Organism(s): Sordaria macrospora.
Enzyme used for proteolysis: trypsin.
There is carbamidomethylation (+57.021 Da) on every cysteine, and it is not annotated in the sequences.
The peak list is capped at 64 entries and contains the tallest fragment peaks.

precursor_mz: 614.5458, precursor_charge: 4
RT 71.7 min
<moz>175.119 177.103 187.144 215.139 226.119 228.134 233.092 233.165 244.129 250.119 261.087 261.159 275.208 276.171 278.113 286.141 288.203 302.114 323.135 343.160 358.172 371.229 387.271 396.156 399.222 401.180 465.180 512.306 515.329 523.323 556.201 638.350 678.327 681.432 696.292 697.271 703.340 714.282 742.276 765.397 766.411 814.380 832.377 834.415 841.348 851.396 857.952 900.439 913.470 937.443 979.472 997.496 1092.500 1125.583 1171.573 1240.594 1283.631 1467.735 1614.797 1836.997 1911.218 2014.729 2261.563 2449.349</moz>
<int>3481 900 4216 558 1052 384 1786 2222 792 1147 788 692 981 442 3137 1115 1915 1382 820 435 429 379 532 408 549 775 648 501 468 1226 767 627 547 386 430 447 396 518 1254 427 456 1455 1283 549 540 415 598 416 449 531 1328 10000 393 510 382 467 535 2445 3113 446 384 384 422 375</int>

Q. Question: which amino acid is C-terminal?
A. Lysine (K)

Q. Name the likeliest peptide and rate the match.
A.
1. YNYDWVFLNDKPFDDTFKK - confident, 99%

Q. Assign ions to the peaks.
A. 997.496 is y8 | 278.113 is b2 | 1614.797 is y13 | 1467.735 is y12 | 233.165 is int. FL-CO | 302.114 is int. DW | 979.472 is y8-H2O | 742.276 is b5 | 523.323 is y4 | 250.119 is a2 | 275.208 is y2 | 244.129 is int. DK | 261.087 is b2-NH3 | 401.180 is int. DWV | 556.201 is b4 | 261.159 is int. FL | 638.350 is y5 | 841.348 is b6 | 714.282 is a5 | 1125.583 is y9 | 276.171 is int. FK | 343.160 is int. LND | 358.172 is int. NDK | 900.439 is y7 | 228.134 is int. LN

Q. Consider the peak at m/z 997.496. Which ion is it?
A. The m/z 997.496 peak is y8, meaning the last 8 residues (PFDDTFKK), charge 1+.

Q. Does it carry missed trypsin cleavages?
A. Missed cleavages: 1; C-terminal to K18.

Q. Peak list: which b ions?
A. b2, b4, b5 and b6.